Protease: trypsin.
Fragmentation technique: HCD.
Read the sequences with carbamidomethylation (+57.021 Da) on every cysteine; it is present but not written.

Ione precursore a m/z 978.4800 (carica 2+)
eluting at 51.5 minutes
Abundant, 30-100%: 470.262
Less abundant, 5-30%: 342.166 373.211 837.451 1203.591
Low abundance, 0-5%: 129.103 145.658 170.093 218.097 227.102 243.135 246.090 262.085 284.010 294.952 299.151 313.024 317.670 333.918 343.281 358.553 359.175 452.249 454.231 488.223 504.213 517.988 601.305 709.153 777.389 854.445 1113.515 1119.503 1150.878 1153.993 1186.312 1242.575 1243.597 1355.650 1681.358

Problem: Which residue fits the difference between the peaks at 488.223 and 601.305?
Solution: The distance between the peaks is 113.082, which fits the residue mass of leucine or isoleucine (L/I), 113.084.

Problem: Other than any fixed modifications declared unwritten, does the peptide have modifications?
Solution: Yes. Modification entry: oxidation on M9.

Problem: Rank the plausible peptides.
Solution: NMLELLEEM[+15.9949]PNGVPPEK
P(correct): 0.99

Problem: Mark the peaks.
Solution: 129.103 [y(1)-H2O], 218.097 [a(2)], 227.102 [int PE], 243.135 [int LE], 246.090 [b(2)], 359.175 [b(3)], 373.211 [y(3)], 452.249 [y(4)-H2O], 470.262 [y(4)], 488.223 [b(4)], 601.305 [b(5)], 837.451 [y(8)], 1113.515 [y(10)], 1119.503 [b(9)], 1242.575 [y(11)], 1355.650 [y(12)]

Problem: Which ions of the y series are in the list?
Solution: y3, y4, y8, y10, y11 and y12.